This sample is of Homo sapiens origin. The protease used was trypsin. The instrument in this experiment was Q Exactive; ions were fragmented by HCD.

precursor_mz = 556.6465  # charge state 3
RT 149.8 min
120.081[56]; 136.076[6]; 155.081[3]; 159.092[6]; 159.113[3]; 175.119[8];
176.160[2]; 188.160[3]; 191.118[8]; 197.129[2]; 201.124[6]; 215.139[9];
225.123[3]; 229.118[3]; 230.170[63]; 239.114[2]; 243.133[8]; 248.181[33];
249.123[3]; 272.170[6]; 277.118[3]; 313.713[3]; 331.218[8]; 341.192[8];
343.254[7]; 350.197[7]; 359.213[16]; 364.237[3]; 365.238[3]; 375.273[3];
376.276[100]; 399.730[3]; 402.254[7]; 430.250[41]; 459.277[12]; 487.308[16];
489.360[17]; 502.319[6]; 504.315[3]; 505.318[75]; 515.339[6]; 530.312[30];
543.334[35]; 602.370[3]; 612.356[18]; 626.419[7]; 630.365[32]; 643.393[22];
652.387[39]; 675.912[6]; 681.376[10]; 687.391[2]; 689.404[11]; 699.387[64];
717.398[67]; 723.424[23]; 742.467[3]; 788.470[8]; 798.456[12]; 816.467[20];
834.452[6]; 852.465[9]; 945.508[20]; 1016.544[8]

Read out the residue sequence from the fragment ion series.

The precursor at m/z 556.6465, charge 3+, has a neutral mass of 1666.918 Da.

y fragments, read from the C-terminus, starting with one water and one proton (19.018):
y1 376.276: +357.258 = K(+229.16)
y2 505.318: +129.042 = E
y3 652.387: +147.069 = F
y4 723.424: +71.037 = A
y5 852.465: +129.041 = E
From the last y ion to the intact peptide (MH+): 815.46 = an unresolved gap

In the b series, reading runs from the N-terminus and begins at a proton (1.007):
b1 359.213: +358.206 = E with the terminal +229.16
b2 430.250: +71.037 = A
b3 543.334: +113.084 = L/I
b4 630.365: +87.031 = S
b5 717.398: +87.033 = S
b6 816.467: +99.069 = V
b7 945.508: +129.041 = E
b8 1016.544: +71.036 = A
From: last b ion; to: whole peptide (MH+ - H2O); difference: 633.37 = an unresolved gap

The peptide comes out as (tmt)-EALSSVEAFEK(tmt), calculated mass 1666.918 Da. Caveat: nothing in these steps tells L from I.

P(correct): 99%
Ion assignments: 120.08 (Imm-F), 201.12 (int. LS), 229.12 (int. VE), 230.17 (cleaved tag), 249.12 (int. FE-CO), 277.12 (int. FE), 331.22 (a1), 359.21 (b1), 376.28 (y1), 402.25 (a2), 430.25 (b2), 487.31 (y2-H2O), 505.32 (y2), 515.34 (a3), 543.33 (b3), 602.37 (a4), 612.36 (b4-H2O), 630.37 (b4), 652.39 (y3), 689.40 (a5), 699.39 (b5-H2O), 717.40 (b5), 723.42 (y4), 788.47 (a6), 798.46 (b6-H2O), 816.47 (b6), 834.45 (y5-H2O), 852.47 (y5), 945.51 (b7), 1016.54 (b8)
Probably co-isolated: (tmt)-TQAIVC(cam)QQLDLTHLK(tmt)/4 at m/z 557.32, with 459.28 (b2), 489.36 (y2), 530.31 (b3), 626.42 (y3), 643.39 (b4), 742.47 (b5)